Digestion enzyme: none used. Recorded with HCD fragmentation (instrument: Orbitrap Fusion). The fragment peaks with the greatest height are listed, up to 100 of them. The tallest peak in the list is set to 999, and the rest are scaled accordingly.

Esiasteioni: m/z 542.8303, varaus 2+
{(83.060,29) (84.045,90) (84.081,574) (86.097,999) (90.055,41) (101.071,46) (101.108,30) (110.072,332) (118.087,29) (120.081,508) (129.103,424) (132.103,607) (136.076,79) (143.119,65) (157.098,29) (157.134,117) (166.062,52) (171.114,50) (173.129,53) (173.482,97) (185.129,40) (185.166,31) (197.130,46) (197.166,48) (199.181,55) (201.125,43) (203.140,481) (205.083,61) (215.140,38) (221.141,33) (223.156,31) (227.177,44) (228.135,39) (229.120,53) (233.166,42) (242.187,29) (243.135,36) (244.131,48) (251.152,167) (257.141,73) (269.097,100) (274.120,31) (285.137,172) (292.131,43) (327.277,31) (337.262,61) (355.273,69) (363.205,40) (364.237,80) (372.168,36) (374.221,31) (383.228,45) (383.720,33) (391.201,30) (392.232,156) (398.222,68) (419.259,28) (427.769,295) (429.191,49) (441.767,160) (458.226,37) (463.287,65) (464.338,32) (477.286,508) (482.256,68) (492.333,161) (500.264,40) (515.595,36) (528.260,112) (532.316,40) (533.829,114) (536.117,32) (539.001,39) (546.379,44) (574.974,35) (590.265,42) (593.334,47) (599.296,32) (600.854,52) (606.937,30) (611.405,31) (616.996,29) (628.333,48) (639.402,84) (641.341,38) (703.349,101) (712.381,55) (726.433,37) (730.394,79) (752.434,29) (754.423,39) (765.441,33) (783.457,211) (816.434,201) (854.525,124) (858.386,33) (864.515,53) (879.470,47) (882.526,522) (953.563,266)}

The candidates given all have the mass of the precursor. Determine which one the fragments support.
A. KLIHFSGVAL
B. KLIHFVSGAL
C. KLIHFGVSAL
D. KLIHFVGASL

Chosen: A (KLIHFSGVAL). Matched fragment ions of the b and y series: 15 for A, 12 for B, 12 for C and 9 for D.

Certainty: near certain, 99%
Marked peaks: 84.081 imm(K-NH3) | 86.097 imm(L/I) | 101.108 a1 | 110.072 imm(H) | 120.081 imm(F) | 129.103 internal GV-CO | 132.103 y1 | 143.119 internal VA-CO | 157.098 internal GV | 171.114 internal VA | 185.129 y2-H2O | 199.181 internal LI-CO | 203.140 y2 | 223.156 internal IH-CO | 227.177 internal LI | 228.135 internal GVA | 242.187 b2 | 244.131 internal SGV | 251.152 internal IH | 257.141 internal HF-CO | 274.120 internal FSG-H2O | 285.137 internal HF | 292.131 internal FSG | 327.277 a3 | 337.262 b3-H2O | 355.273 b3 | 364.237 internal LIH | 372.168 internal HFS | 383.228 b7-H2O(2+) | 383.720 b7-NH3(2+) | 391.201 internal FSGV | 392.232 b7(2+) | 398.222 internal IHF | 429.191 internal HFSG | 441.767 b8(2+) | 464.338 a4 | 477.286 b9(2+) | 492.333 b4 | 533.829 prec-H2O(2+) | 593.334 y6 | 611.405 a5 | 639.402 b5 | 712.381 y7-H2O | 726.433 b6 | 730.394 y7 | 765.441 b7-H2O | 783.457 b7 | 854.525 a8 | 864.515 b8-H2O | 882.526 b8 | 953.563 b9